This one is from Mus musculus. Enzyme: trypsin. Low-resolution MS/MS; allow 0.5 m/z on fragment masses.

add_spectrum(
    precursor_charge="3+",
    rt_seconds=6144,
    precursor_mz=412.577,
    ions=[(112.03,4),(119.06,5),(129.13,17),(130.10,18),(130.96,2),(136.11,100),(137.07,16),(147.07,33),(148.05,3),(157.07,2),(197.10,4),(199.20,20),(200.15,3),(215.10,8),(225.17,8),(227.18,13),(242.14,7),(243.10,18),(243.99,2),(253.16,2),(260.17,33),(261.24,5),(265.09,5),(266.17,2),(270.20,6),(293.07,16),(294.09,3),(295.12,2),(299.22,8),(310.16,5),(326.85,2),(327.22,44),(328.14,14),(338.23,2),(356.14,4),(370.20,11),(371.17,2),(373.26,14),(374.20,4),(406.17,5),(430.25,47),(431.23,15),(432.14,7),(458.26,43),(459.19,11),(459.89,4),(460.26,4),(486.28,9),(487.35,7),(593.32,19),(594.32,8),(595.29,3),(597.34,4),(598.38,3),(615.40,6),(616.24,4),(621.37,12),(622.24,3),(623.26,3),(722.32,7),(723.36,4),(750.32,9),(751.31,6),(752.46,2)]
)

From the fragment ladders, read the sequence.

Neutral precursor mass: 1234.709 Da, from m/z 412.577 at charge 3+.

y ladder as read from the C-terminus, with water plus a proton (19.018) as the base:
y1 147.07: +128.05 = K/Q
y2 260.17: +113.10 = L/I
y3 373.26: +113.09 = L/I
y4 486.28: +113.02 = L/I
y5 615.40: +129.12 = E
What remains between the final y ion and the whole peptide (MH+)? 620.32 = an unassigned stretch

b series, reading in from the N-terminus, initial value a proton (1.007):
b2 270.20: +269.19 = maybe L/I + R; order not shown
b3 327.22: +57.02 = G
b4 458.26: +131.04 = M
b5 621.37: +163.11 = Y
b6 750.32: +128.95 = E

Sequence with mass gaps: [269.19 Da]GMYELLL(K/Q). Each L may be isoleucine.

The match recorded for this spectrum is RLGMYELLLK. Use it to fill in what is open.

Gap 269.19 -> RL (269.185)
Total: 1234.711 Da calculated, 1234.709 Da from the precursor.

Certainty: almost certain
Peak identities: 147.07: y1+ | 260.17: y2+ | 373.26: y3+ | 486.28: y4+ | 615.40: y5+ | 270.20: b2+ | 327.22: b3+ | 458.26: b4+ | 621.37: b5+ | 750.32: b6+ | 130.10: y1-NH3+ | 243.10: y2-NH3+ | 253.16: b2-NH3+ | 310.16: b3-NH3+ | 430.25: a4+ | 129.13: a1+ or y1-H2O+ | 136.11: imm Y | 374.20: y3+ isotope | 459.19: b4+ isotope | 622.24: b5+ isotope